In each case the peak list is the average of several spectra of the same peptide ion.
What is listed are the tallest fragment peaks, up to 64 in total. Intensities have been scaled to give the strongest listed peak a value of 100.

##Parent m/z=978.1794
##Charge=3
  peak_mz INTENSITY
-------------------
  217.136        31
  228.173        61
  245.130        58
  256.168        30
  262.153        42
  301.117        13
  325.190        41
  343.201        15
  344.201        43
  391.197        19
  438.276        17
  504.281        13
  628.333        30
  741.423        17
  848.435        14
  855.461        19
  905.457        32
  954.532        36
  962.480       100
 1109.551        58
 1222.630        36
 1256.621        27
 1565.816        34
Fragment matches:
| m/z | ion |
|---|---|
| 262.153 | y2 +SR |
| 391.197 | y3 +E |
| 504.281 | y4 +L |
| 848.435 | y7 +MNV |
| 905.457 | y8 +G |
| 962.480 | y9 +G |
| 1109.551 | y10 +F |
| 1222.630 | y11 +L |
| 1565.816 | y14 +PFV |
| 256.168 | b2 +[Carbamidomethyl]-VV |
| 343.201 | b3 +S |
| 628.333 | b6 +IGD |
| 741.423 | b7 +I |
| 855.461 | b8 +N |
| 954.532 | b9 +V |
| 325.190 | b3-H2O |
| 438.276 | b4-H2O |
| 228.173 | a2 |
| 217.136 | internal-PF-CO |
| 245.130 | internal-PF |
| 301.117 | internal-AND |
| 344.201 | internal-PFV |
Ranking: {"[Carbamidomethyl]-VVSIGDINVANDLPFVLFGGMNVLESR": "99%"}
Molecular formula: C131H210N34O40S; Explained intensity: 97%; Bond coverage: 15 of 26; Protein: 2-dehydro-3-deoxyphosphooctonate aldolase (kdsA, P0A715); Residues whose order the peaks leave open: V1-V2, I4-D6, A10-L13, P14-V16, M21-V23, S26-R27

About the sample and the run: The material is from Escherichia coli. Fragmentation = HCD.